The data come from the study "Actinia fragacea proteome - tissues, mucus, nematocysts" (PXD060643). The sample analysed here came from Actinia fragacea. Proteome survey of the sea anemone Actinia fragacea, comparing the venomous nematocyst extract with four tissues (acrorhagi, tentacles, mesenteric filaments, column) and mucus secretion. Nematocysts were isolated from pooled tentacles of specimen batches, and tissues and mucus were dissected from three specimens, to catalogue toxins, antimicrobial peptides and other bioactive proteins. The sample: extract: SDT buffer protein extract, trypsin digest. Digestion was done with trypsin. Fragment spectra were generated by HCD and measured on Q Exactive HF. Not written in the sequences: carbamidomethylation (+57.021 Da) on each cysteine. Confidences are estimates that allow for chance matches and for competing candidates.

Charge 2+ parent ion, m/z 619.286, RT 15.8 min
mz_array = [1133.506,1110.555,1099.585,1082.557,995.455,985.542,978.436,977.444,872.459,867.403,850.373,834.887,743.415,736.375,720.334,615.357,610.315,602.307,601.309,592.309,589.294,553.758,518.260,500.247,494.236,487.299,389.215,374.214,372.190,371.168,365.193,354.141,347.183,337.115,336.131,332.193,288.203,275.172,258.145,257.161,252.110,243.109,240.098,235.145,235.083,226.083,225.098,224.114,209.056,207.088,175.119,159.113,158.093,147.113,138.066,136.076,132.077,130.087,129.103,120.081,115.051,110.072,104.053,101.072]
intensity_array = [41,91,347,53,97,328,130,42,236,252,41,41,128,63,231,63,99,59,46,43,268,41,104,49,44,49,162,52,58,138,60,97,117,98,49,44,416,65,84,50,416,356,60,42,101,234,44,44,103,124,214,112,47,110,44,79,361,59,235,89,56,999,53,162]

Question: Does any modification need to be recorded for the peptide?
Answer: No modifications to list.

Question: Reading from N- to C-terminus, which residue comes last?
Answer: The residue is lysine (K).

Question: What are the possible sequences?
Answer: NQQFMAENQK (99%)

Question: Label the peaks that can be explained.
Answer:
243.109,b2
589.294,y5
867.403,y7
129.103,y1-H2O
226.083,b2-NH3
720.334,y6
101.072,immonium Q
389.215,y3
371.168,b3
978.436,y8-NH3
147.113,y1
518.260,y4
354.141,b3-NH3
995.455,y8
120.081,immonium F
258.145,y2-NH3
275.172,y2
130.087,y1-NH3
372.190,y3-NH3
104.053,immonium M
257.161,y2-H2O
500.247,y4-H2O
225.098,b2-H2O
977.444,y8-H2O
850.373,y7-NH3
Another precursor seems to contribute: HNLEQQIQAR [z=2] - y1 175.119, b2 252.110, b3 365.193, y3 374.214, y4 487.299, b4 494.236, y5 615.357, y6 743.415, y7 872.459, y8 985.542, y9 1099.585